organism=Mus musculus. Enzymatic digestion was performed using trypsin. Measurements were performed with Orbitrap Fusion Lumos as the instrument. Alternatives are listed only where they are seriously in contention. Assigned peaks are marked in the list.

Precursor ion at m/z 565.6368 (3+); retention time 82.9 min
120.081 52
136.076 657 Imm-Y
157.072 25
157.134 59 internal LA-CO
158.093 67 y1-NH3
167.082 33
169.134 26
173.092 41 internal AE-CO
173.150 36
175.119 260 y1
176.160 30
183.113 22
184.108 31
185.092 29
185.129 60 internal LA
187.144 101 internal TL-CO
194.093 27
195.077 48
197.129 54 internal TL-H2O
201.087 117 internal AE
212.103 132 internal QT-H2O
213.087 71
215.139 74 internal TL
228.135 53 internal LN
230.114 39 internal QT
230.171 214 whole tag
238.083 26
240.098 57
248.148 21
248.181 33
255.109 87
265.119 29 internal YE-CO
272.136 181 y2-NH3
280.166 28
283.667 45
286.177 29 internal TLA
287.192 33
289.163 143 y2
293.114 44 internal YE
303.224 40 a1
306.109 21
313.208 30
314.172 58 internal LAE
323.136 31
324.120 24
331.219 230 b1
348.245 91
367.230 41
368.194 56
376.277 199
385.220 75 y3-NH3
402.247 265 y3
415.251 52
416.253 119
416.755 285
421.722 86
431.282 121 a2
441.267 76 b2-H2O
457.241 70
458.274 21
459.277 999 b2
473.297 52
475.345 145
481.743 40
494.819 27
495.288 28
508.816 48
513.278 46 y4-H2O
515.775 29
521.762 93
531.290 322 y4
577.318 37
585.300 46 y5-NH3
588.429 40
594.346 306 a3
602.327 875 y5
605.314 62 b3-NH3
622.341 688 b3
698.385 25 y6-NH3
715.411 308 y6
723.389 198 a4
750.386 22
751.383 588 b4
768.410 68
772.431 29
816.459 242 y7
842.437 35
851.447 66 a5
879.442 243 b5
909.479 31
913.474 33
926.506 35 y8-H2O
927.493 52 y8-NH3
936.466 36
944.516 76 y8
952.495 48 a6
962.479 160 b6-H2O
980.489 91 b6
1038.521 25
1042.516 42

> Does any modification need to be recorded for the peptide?
Yes, record a TMT 6/10/11-plex tag on the N-terminus.

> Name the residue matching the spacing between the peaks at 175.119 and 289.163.
That is a gap of 114.044, so it matches asparagine (N) (residue mass 114.043).

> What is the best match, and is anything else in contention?
  [+229.1629]-TQYEQTLAELNR, very strong

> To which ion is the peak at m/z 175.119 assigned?
The peak at m/z 175.119 is assigned to y1, which represents the last residue (R), charge 1+.

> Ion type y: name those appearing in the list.
y1, y2, y3, y4, y5, y6, y7 and y8.

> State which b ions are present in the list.
b1, b2, b3, b4, b5 and b6.

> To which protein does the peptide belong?
Protein kinase C and casein kinase II substrate protein 3 (Pacsin3, Q99JB8), residues 204 to 215.